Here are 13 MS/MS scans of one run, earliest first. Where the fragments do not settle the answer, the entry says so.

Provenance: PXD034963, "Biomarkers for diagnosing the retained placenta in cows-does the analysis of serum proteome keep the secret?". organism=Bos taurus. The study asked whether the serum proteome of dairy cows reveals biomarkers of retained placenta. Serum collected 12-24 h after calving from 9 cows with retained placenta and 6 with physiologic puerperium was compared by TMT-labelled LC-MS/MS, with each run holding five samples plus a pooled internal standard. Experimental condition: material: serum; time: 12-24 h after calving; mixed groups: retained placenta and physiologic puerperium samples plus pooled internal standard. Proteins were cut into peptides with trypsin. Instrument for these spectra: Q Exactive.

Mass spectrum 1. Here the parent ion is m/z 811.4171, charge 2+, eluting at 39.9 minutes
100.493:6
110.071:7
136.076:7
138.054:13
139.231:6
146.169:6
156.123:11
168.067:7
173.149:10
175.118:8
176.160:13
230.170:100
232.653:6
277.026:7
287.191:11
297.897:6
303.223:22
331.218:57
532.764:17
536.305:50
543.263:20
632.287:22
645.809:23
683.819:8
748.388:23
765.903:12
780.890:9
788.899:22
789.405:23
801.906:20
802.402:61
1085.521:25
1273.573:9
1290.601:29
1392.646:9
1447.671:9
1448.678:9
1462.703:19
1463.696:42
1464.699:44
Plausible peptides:
* (tmt)-TPEC(cam)RPDC(cam)K(tmt) isolated at M+1, very likely, 90%
Mods: a TMT 6/10/11-plex tag on the N-terminus, carbamidomethylation on C4, carbamidomethylation on C8 and a TMT 6/10/11-plex tag on K9 | Calculated monoisotopic mass: 1619.8165 Da | Source protein: C4b-binding protein alpha chain (C4BPA, Q28065)
Ion assignments:
mz,ion
230.170,whole tag
303.223,a1
331.218,b1
532.764,y6 2+
536.305,y2
543.263,b7 2+
645.809,y8 2+
748.388,y4
801.906,precursor-H2O 2+
802.402,precursor-NH3 2+
1085.521,b7
1273.573,y8-NH3
1290.601,y8

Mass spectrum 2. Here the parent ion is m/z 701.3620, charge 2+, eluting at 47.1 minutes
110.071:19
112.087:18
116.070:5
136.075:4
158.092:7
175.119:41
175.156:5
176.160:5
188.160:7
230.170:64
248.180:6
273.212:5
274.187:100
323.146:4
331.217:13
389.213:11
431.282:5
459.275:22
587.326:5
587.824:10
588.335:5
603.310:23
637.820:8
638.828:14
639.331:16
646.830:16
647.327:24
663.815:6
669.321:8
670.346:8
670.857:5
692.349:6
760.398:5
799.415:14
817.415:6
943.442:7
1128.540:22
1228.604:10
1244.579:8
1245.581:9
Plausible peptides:
* (tmt)-TQPQDVDDVR, near certain, 99%
Mods: a TMT 6/10/11-plex tag on the N-terminus | Calculated monoisotopic mass: 1400.7099 Da | Precursor mass error: -0.3 ppm | Source protein: Afamin (AFM, G3MYZ3) | Termini: one end was not made by the enzyme
Ion assignments:
mz,ion
112.087,imm R-NH3
158.092,y1-NH3
175.119,y1
230.170,whole tag
274.187,y2
331.217,b1
389.213,y3
431.282,a2
459.275,b2
603.310,y5
692.349,precursor-H2O 2+
799.415,b5
943.442,y8
1128.540,b8

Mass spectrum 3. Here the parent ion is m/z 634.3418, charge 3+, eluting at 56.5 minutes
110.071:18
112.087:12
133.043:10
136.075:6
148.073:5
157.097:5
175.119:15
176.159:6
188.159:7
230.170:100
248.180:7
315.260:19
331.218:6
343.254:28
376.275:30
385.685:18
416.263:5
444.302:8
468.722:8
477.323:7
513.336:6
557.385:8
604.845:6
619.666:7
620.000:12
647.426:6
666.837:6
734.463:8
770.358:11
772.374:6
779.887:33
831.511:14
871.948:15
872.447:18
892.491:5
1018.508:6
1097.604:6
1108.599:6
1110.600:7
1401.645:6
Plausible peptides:
* (tmt)-LPENVTPEEQHK(tmt) with a sodium ion in place of a proton (+21.982 Da) (unlocalised), toss-up, 40%
Ion assignments:
mz,ion
110.071,imm H
230.170,whole tag
315.260,a1
343.254,b1
376.275,y1
513.336,y2
666.837,y9 2+
779.887,y11 2+
1018.508,y6

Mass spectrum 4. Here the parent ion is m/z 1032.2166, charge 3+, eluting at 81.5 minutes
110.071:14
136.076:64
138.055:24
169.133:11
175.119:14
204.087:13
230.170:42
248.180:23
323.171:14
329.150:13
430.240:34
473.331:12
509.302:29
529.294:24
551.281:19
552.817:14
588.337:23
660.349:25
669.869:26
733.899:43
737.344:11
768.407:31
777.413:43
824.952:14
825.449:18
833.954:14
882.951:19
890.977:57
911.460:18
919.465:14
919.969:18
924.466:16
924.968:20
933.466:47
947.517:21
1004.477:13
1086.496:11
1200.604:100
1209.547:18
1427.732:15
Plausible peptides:
* (tmt)-DK(tmt)LSDSAYQSINIPVTQDMVPSAR isolated at M+1, near certain, 99%
Mods: a TMT 6/10/11-plex tag on the N-terminus and a TMT 6/10/11-plex tag on K2 | Calculated monoisotopic mass: 3092.6218 Da | Source protein: Complement component 5 (C5, A0A0F6QMJ3)
Ion assignments:
mz,ion
136.076,imm Y
175.119,y1
230.170,whole tag
430.240,y4
509.302,b5 2+
552.817,b6 2+
588.337,b7 2+
660.349,y6
669.869,b8 2+
733.899,b9 2+
768.407,b10-H2O 2+
777.413,b10 2+
824.952,b11-H2O 2+
825.449,b11-NH3 2+
833.954,b11 2+
890.977,b12 2+
947.517,b13 2+
1004.477,y9
1200.604,y11
1427.732,y13

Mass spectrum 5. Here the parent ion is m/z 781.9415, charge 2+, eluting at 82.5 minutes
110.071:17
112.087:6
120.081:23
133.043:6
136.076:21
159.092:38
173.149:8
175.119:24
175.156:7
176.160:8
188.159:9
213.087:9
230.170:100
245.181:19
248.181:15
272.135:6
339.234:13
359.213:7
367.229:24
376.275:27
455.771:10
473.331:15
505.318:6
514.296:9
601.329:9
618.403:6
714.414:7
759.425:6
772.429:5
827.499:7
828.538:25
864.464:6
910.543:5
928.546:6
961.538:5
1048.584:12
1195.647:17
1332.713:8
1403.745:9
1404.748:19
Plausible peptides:
* (tmt)-HFSLLTIMTNR isolated at M+1, near certain, 99%
Mods: a TMT 6/10/11-plex tag on the N-terminus | Calculated monoisotopic mass: 1560.8649 Da
Ion assignments:
mz,ion
110.071,imm H
112.087,imm R-NH3
120.081,imm F
175.119,y1
230.170,whole tag
272.135,y2-NH3
339.234,a1
367.229,b1
455.771,b6-H2O 2+
514.296,b2
601.329,b3
714.414,b4
772.429,precursor-H2O 2+
827.499,b5
910.543,b6-H2O
928.546,b6
1048.584,y9
1195.647,y10

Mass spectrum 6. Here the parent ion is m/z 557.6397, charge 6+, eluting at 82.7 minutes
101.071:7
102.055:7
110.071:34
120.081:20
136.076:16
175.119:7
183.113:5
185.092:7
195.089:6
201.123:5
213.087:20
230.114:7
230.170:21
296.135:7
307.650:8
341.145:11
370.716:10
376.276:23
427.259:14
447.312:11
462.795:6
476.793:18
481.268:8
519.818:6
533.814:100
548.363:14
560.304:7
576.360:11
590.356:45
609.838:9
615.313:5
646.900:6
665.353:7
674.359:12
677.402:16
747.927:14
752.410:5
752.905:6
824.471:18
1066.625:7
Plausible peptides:
* (tmt)-RPQELVNLLSDPDQGVEVTGHFETAK(tmt) isolated at M+3, near certain, 98%
Mods: a TMT 6/10/11-plex tag on the N-terminus and a TMT 6/10/11-plex tag on K26 | Calculated monoisotopic mass: 3336.7720 Da | Source protein: Inter-alpha-trypsin inhibitor heavy chain H4 (ITIH4, Q3T052)
Ion assignments:
mz,ion
101.071,imm Q
102.055,imm E
110.071,imm H
120.081,imm F
183.113,internal LS-H2O
185.092,internal DP-CO
195.089,internal GH
201.123,internal LS
213.087,internal DP
230.170,whole tag
296.135,internal TGH
341.145,internal PDQ
370.716,b4 2+
376.276,y1
427.259,b5 2+
447.312,y2
476.793,b6 2+
481.268,y6 2+
533.814,b7 2+
548.363,y3
560.304,y8 2+
590.356,b8 2+
609.838,y9 2+
615.313,y15 3+
646.900,b9 2+
665.353,y10-H2O 2+
674.359,y10 2+
677.402,y4
747.927,b11 2+
752.410,y12 2+
824.471,y5
1066.625,b7

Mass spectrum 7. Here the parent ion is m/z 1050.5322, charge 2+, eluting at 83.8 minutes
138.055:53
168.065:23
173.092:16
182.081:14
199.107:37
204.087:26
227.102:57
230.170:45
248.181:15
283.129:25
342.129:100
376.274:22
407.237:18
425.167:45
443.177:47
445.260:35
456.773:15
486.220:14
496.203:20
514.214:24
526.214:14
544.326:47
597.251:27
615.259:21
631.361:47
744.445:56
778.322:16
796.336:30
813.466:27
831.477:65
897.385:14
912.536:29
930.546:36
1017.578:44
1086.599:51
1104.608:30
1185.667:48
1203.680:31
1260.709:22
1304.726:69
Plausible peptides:
* (tmt)-SQVSLSVSSVTPEDTATY, near certain, 99%
Mods: a TMT 6/10/11-plex tag on the N-terminus | Calculated monoisotopic mass: 2099.0473 Da | Precursor mass error: +1.2 ppm | Termini: one end was not made by the enzyme
Ion assignments:
mz,ion
173.092,internal TA
182.081,y1
199.107,internal TP
227.102,internal PE
230.170,whole tag
283.129,y2
342.129,internal PED
443.177,internal TPED
445.260,b2
514.214,internal PEDTA
544.326,b3
615.259,internal PEDTAT
631.361,b4
744.445,b5
778.322,y7-H2O
796.336,y7
813.466,b6-H2O
831.477,b6
897.385,y8
912.536,b7-H2O
930.546,b7
1017.578,b8
1086.599,b9-H2O
1104.608,b9
1185.667,b10-H2O
1203.680,b10
1304.726,b11

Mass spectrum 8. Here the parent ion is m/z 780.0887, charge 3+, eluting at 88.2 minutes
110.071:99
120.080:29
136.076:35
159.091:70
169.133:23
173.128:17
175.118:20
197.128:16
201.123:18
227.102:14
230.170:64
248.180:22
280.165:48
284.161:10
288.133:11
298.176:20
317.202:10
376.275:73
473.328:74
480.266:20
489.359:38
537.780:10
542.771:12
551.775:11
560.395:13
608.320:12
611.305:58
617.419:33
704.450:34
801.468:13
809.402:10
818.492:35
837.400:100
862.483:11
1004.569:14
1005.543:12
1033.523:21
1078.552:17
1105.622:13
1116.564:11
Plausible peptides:
* (tmt)-SYMPEPVTVTWNSGALK(tmt), near certain, 99%
Mods: a TMT 6/10/11-plex tag on the N-terminus and a TMT 6/10/11-plex tag on K17 | Calculated monoisotopic mass: 2337.2444 Da | Precursor mass error: -0.1 ppm | Termini: one end was not made by the enzyme
Ion assignments:
mz,ion
136.076,imm Y
159.091,imm W
169.133,internal PV-CO
173.128,internal VT-CO
197.128,internal PV
201.123,internal VT
227.102,internal PE
230.170,whole tag
280.165,internal PVT-H2O
288.133,internal TW
298.176,internal PVT
317.202,b1
376.275,y1
480.266,b2
489.359,y2
560.395,y3
611.305,b3
617.419,y4
704.450,y5
801.468,y6-NH3
809.402,a5
818.492,y6
837.400,b5
1004.569,y7
1033.523,b7
1105.622,y8
1116.564,b8-H2O

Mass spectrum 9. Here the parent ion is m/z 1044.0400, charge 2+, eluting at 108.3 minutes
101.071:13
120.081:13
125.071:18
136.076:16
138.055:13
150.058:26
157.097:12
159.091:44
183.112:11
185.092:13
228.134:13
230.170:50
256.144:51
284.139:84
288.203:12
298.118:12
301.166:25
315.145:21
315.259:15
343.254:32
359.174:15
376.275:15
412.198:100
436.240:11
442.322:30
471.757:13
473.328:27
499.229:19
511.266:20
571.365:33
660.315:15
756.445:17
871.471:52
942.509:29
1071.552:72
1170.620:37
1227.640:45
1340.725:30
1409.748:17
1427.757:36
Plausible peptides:
* (tmt)-IVEGQDAEVGLSPWQVM, near certain, 99%
Mods: a TMT 6/10/11-plex tag on the N-terminus | Calculated monoisotopic mass: 2086.0608 Da | Precursor mass error: +2.2 ppm | Source protein: Prothrombin (F2, P00735) | Termini: one end was not made by the enzyme
Ion assignments:
mz,ion
101.071,imm Q
150.058,y1
157.097,internal VG
159.091,imm W
185.092,internal SP
228.134,internal QV
230.170,whole tag
256.144,internal PW-CO
284.139,internal PW
315.145,internal WQ
315.259,a1
343.254,b1
359.174,y3-H2O
412.198,internal PWQ
442.322,b2
499.229,internal SPWQ
511.266,internal PWQV
571.365,b3
660.315,y5
756.445,b5
871.471,b6
942.509,b7
1071.552,b8
1170.620,b9
1227.640,b10
1340.725,b11
1409.748,b12-H2O
1427.757,b12

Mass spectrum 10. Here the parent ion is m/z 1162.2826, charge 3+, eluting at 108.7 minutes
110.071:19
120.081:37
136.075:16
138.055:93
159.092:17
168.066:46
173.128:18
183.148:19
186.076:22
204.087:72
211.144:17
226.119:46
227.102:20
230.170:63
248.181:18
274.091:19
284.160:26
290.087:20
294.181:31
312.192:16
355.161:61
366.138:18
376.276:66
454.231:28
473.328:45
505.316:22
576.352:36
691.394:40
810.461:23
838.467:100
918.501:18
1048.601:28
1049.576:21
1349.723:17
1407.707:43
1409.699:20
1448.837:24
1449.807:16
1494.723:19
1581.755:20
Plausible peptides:
* (tmt)-LFNSFPITVTVPQEVSSPNFMENVAEK(tmt) isolated at M+2, very likely, 90%
Mods: a TMT 6/10/11-plex tag on the N-terminus and a TMT 6/10/11-plex tag on K27 | Calculated monoisotopic mass: 3481.8209 Da | Source protein: Clusterin (CLU, P17697)
Ion assignments:
mz,ion
120.081,imm F
230.170,whole tag
294.181,internal PIT-H2O
312.192,internal PIT
355.161,internal PQE
376.276,y1
454.231,internal VPQE
505.316,y2
576.352,y3
691.394,b4
838.467,b5
918.501,y6
1048.601,b7
1407.707,y10
1448.837,b11
1494.723,y11
1581.755,y12

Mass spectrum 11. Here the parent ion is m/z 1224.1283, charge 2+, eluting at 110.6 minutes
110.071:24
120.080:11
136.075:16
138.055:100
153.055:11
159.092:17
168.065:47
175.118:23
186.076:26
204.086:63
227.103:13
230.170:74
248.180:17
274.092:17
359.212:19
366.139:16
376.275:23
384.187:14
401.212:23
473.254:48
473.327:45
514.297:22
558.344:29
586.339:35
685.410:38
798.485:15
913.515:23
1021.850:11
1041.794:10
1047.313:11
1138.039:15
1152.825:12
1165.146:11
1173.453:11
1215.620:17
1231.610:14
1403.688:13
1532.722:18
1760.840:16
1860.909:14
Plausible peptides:
* (tmt)-ENIVLDEGMLQSLMELPER isolated at M+2, near certain, 99%
Mods: a TMT 6/10/11-plex tag on the N-terminus | Calculated monoisotopic mass: 2444.2494 Da | Source protein: Complement component 8, alpha polypeptide (C8A, Q2KIH5)
Ion assignments:
mz,ion
175.118,y1
230.170,whole tag
359.212,b1
384.187,y3-NH3
401.212,y3
473.254,b2
514.297,y4
558.344,a3
586.339,b3
685.410,b4
798.485,b5
913.515,b6
1215.620,y10
1403.688,y12
1532.722,y13
1760.840,y15

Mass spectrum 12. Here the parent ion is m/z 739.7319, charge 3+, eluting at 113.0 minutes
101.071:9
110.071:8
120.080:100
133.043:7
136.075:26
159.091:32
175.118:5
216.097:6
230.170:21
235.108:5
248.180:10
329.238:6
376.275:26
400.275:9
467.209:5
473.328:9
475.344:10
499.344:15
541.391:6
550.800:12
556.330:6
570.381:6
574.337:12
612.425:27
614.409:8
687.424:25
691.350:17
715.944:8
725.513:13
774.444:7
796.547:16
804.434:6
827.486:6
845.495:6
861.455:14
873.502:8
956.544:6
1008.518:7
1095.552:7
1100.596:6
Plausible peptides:
* (tmt)-VASSLWTFSFGLGAFSGPR isolated at M+1, near certain, 99%
Mods: a TMT 6/10/11-plex tag on the N-terminus | Calculated monoisotopic mass: 2215.1629 Da
Ion assignments:
mz,ion
120.080,imm F
159.091,imm W
175.118,y1
230.170,whole tag
235.108,internal FS
329.238,b1
400.275,b2
556.330,b4-H2O
574.337,b4
687.424,b5
691.350,y7
804.434,y8
861.455,y9
873.502,b6
956.544,b7-H2O
1008.518,y10
1095.552,y11

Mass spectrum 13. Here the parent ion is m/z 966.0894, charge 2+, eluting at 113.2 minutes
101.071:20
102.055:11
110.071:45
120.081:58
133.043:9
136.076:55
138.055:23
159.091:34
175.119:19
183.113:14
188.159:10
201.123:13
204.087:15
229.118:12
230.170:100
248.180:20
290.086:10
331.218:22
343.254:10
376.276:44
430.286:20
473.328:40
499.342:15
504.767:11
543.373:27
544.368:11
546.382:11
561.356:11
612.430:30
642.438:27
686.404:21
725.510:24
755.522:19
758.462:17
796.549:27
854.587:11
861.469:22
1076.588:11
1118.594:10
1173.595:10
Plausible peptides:
* (tmt)-TVLVLVNYIYFK(tmt) isolated at M+1, likely, 75%
* (tmt)-TVLVLVN(deam)YIYFK(tmt), long shot, 10%
Deamidation and a 13C precursor both add about 1 Da.
Ion assignments (top candidate):
mz,ion
120.081,imm F
136.076,imm Y
230.170,whole tag
331.218,b1
376.276,y1
430.286,b2
543.373,b3
642.438,b4
686.404,y3
755.522,b5
854.587,b6
1076.588,y6